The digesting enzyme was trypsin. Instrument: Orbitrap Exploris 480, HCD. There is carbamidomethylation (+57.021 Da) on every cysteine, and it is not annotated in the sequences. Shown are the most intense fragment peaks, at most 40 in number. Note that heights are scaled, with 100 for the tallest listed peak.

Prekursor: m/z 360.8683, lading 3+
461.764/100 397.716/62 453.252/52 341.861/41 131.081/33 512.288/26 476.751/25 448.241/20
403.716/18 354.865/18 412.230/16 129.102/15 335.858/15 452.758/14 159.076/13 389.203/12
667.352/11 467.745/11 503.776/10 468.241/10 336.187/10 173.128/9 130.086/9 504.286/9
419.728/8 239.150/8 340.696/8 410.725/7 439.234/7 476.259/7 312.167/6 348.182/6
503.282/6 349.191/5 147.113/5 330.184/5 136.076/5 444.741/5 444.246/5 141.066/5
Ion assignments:
- 129.10: y1-H2O
- 130.09: y1-NH3
- 131.08: y2²⁺
- 136.08: immonium Y
- 141.07: b2-H2O
- 147.11: y1
- 159.08: b2
- 341.86: y8³⁺
- 354.87: prec-H2O³⁺
- 403.72: y6-NH3²⁺
- 410.73: b7²⁺
- 412.23: y6²⁺
- 452.76: y7-H2O²⁺
- 453.25: y7-NH3²⁺
- 461.76: y7²⁺
- 467.75: b8²⁺
- 503.28: y8-H2O²⁺
- 503.78: y8-NH3²⁺
- 504.29: y4
- 512.29: y8²⁺
- 667.35: y5
What it could be:
1. GTVRYSRNK [confident, 99%]
Chemical formula: C45H77N17O14
Order taken from the database: S6-R7